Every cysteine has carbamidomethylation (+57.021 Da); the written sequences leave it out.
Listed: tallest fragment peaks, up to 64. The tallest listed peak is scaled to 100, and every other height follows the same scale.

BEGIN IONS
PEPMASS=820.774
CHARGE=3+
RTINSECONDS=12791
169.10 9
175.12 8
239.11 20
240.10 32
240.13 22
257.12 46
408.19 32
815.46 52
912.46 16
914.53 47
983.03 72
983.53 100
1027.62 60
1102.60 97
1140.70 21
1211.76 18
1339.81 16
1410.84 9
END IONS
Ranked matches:
* QQPAAPYYMAQAILVQEAAIKR (possible, 45%)
* QQPAAPYYMAQAILVQEAALKR (possible, 45%)
Measured neutral mass: 2459.300 Da
Fragment matches for the leading candidate: 169.10: int(PA); 175.12: y1; 239.11: b2-H2O; 240.10: b2-NH3; 240.13: int(PAA); 257.12: b2; 408.19: b4-NH3; 815.46: y7; 914.53: y8; 983.03: y17²⁺; 983.53: y17²⁺ 13C; 1027.62: y9; 1102.60: y20²⁺; 1140.70: y10; 1339.81: y12; 1410.84: y13

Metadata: Species sampled: Pseudomonas putida KT2440. Experimental condition: strain: PaW85 (KT2440 isogenic); material: whole cells; genotype: rluA deletion; medium: M9 glucose + casamino acids; time: mid-log phase. Protein digestion was performed with trypsin. The measurements were made on LTQ Orbitrap XL.